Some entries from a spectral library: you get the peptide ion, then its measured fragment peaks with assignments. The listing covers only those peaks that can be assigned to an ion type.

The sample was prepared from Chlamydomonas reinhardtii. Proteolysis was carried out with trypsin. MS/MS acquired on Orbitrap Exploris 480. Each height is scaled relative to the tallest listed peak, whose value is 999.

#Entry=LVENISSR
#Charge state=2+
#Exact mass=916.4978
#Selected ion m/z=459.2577
mass/charge, Relative intensity, assignment
158.093, 60, y1-NH3
175.120, 295, y1
185.165, 573, a2
213.160, 170, b2
349.183, 148, y3
462.268, 72, y4
576.311, 253, y5
687.344, 109, y6-H2O
705.354, 999, y6
804.421, 197, y7
Estimated confidence: high, 99%

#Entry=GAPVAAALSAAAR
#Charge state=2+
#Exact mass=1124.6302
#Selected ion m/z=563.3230
mass/charge, Relative intensity, assignment
158.093, 11, y1-NH3
169.098, 15, internal AP
169.134, 415, internal PV-CO
175.119, 68, y1
197.129, 210, internal PV
226.119, 104, b3
229.130, 12, y2-NH3
246.157, 13, y2
268.166, 156, internal APV
297.192, 50, a4
300.167, 11, y3-NH3
317.194, 19, y3
325.187, 78, b4
339.203, 80, internal APVA
368.230, 48, a5
388.231, 60, y4
396.225, 87, b5
410.240, 51, internal PVAAA
439.266, 24, a6
467.262, 50, b6
475.263, 197, y5
499.294, 295, y11^2
523.327, 25, internal PVAAAL
538.301, 31, b7
588.348, 252, y6
659.385, 365, y7
713.391, 12, y8-NH3
730.422, 550, y8
783.448, 11, y9-H2O
801.459, 999, y9
900.529, 231, y10
997.585, 67, y11
Estimated confidence: high, 99%